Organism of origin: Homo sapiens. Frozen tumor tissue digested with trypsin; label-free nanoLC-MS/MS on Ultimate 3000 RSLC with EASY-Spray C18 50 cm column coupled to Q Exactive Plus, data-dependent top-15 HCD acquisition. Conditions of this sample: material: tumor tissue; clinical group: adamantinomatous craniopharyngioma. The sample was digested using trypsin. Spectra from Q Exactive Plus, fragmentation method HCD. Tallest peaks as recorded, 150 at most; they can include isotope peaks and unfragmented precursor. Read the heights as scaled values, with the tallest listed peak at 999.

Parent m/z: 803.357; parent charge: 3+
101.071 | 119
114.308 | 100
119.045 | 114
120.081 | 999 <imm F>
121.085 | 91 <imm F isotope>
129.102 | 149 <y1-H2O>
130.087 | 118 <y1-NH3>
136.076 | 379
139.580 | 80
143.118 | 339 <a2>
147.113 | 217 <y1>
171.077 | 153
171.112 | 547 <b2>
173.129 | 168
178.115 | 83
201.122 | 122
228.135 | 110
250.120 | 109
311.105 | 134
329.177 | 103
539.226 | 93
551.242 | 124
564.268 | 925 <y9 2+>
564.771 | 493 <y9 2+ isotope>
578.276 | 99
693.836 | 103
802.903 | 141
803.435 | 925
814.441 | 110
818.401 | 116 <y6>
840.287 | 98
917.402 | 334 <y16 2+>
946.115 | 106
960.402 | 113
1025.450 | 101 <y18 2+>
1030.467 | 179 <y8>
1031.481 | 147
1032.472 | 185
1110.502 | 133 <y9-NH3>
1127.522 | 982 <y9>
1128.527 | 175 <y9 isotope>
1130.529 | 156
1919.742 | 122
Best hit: VATSTDPSC(cam)SGFAPPDFNHC(cam)LK
Est. probability: 0.90
Alternatives: none close
Chemical formula: C103H154N28O35S2; Calculated mass: 2407.0573 Da; Intensity explained: 58%; Cleavages seen: 7 of 21; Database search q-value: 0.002